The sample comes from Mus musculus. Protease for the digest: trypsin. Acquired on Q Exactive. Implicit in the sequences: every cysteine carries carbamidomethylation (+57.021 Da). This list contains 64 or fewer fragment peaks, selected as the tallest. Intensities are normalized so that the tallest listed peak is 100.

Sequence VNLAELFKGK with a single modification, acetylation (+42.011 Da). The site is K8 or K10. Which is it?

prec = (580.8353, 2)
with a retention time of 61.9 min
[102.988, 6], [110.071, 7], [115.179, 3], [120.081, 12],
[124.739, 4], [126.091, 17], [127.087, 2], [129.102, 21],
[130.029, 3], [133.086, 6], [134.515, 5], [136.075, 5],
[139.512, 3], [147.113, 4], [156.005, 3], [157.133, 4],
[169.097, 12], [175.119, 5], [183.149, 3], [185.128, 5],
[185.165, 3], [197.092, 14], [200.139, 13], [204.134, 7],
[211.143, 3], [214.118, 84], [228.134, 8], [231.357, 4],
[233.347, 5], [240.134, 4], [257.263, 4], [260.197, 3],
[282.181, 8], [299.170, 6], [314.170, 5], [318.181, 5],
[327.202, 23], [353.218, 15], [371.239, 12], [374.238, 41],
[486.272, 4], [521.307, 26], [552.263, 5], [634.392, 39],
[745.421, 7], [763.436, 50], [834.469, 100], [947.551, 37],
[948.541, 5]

A modification at K8 accounts for y1 at 147.113 and y2 at 204.134, whereas one at K10 does not. The site is K8, and the peptide is written VNLAELFK(ac)GK.

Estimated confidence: near certain
Ion assignments: 147.113 -> y1, 204.134 -> y2, 374.238 -> y3, 521.307 -> y4, 634.392 -> y5, 763.436 -> y6, 834.469 -> y7, 947.551 -> y8, 214.118 -> b2, 327.202 -> b3, 129.102 -> y1-H2O, 745.421 -> y6-H2O, 197.092 -> b2-NH3, 157.133 -> LA-CO internal, 185.128 -> LA internal, 200.139 -> NL-CO internal, 228.134 -> NL internal, 299.170 -> NLA internal, 314.170 -> LAE internal, 318.181 -> FK(ac) internal, 120.081 -> immonium F, 126.091 -> immonium K(ac)-NH3